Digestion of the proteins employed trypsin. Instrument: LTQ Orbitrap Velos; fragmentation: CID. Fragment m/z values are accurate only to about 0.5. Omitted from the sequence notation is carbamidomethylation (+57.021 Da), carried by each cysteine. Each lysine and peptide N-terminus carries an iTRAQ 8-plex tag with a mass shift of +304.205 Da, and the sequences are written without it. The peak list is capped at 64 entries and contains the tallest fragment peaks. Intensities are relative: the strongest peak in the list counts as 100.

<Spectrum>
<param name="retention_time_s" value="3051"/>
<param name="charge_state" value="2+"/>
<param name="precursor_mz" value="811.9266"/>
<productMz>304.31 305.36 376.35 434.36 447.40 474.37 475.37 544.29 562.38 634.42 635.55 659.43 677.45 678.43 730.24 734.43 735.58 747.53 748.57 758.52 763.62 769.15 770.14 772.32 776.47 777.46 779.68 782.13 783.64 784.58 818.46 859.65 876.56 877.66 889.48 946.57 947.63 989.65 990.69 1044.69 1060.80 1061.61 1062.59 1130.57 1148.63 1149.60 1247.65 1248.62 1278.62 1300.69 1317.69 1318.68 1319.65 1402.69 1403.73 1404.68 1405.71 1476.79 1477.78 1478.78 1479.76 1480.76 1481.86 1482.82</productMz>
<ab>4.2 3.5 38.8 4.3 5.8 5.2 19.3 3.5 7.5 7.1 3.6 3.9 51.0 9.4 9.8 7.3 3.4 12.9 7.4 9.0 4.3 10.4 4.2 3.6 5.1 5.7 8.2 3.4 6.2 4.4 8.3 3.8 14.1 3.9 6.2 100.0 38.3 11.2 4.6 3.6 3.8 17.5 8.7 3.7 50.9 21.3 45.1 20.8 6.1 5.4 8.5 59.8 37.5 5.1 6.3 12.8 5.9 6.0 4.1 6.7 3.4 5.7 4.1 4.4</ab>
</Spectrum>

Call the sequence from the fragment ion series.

The precursor at m/z 811.9266 with charge 2+ has a neutral mass of 1621.839 Da.

Series: y; read from: C-terminus; start: water plus a proton (19.018):
y 474.37: +455.35 = a gap that this step does not resolve
y 634.42: +160.05 = C(+57.02)
y 747.53: +113.11 = L/I
y 818.46: +70.93 = A
y 889.48: +71.02 = A
y 946.57: +57.09 = G
y 1061.61: +115.04 = D
y 1148.63: +87.02 = S
y 1247.65: +99.02 = V
Interval from the last y ion to the full peptide (MH+): 375.20 = A with the terminal +304.21

Reading the b ions from the N-terminus, with a proton (1.007) as the start:
b1 376.35: +375.34 = A with the terminal +304.21
b2 475.37: +99.02 = V
b3 562.38: +87.01 = S
b4 677.45: +115.07 = D
b5 734.43: +56.98 = G
b7 876.56: +142.13 = perhaps A + A
b8 989.65: +113.09 = L/I
b10 1278.62: +288.97 = a gap, perhaps C(+57.02) + E
Delta (MH+ - H2O - last b): 326.22 = perhaps Y + Y

Across the two ladders, b 1278.62 to the complement of y 474.37: 129.14 = E

Combined: AVSDGAALCE<gap 326.22>. These steps give only the mass of each gap. Mass does not tell L from I, so L stands for either.

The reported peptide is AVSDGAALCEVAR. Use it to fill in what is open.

Gap 326.22 -> VAR (326.207)
The peptide's calculated mass is 1621.840 Da.

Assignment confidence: confident, 99%
Ions assigned:
474.37	y4
634.42	y5
747.53	y6
818.46	y7
889.48	y8
946.57	y9
1061.61	y10
1148.63	y11
1247.65	y12
376.35	b1
475.37	b2
562.38	b3
677.45	b4
734.43	b5
876.56	b7
989.65	b8
1278.62	b10
1130.57	y11-H2O
659.43	b4-H2O
447.40	a2
635.55	y5 iso1
678.43	b4 iso1
735.58	b5 iso1
748.57	y6 iso1
877.66	b7 iso1
947.63	y9 iso1
990.69	b8 iso1
1062.59	y10 iso1
1248.62	y12 iso1